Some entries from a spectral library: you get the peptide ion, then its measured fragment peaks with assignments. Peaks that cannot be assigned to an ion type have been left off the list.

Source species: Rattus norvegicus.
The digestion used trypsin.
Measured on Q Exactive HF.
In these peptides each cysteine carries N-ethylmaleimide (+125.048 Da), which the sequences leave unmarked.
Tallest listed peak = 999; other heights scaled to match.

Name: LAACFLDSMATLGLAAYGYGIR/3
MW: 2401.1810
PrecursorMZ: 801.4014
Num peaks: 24
171.1128 176 internal-LG
175.1195 290 y1
185.1290 331 b2
187.1453 100 internal-TL-CO
197.1281 122 internal-TL-H2O
215.1404 134 internal-TL
242.1491 137 internal-GLA
254.1498 174 internal-TLG-H2O
256.1654 100 b3
272.1617 101 internal-TLG
284.1972 129 internal-LGL
508.2913 164 y4
565.3107 546 y5
631.2936 126 b5
728.3703 742 y6
799.4094 933 y7
831.4038 253 a7
859.4125 144 b7
870.4420 999 y8
983.5222 198 y9
1040.5504 917 y10
1148.5120 124 b10
1153.6210 171 y11
1231.5371 180 b11-H2O
Est. probability: 0.99

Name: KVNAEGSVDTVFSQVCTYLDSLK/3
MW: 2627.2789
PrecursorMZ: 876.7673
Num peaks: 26
347.2279 295 y3
363.1661 133 internal-FSQ
372.1495 253 internal-NAEG
462.2552 316 y4
492.2437 160 b10-H2O++
501.2462 198 b10++
575.3407 195 y5
668.3409 130 b7-H2O
686.3514 139 b7
738.4059 219 y6
785.4139 204 b8
839.4467 327 y7
900.4376 310 b9
983.4759 478 b10-H2O
1001.4865 455 b10
1067.5039 999 y8
1082.5403 181 b11-H2O
1083.5511 193 b11-H2O M+1
1100.5557 676 b11
1166.5699 580 y9
1247.6228 138 b12
1277.6058 154 y10-NH3
1294.6281 176 y10
1381.6614 291 y11
1382.6691 431 y11 M+1
1528.7399 189 y12
Est. probability: 0.99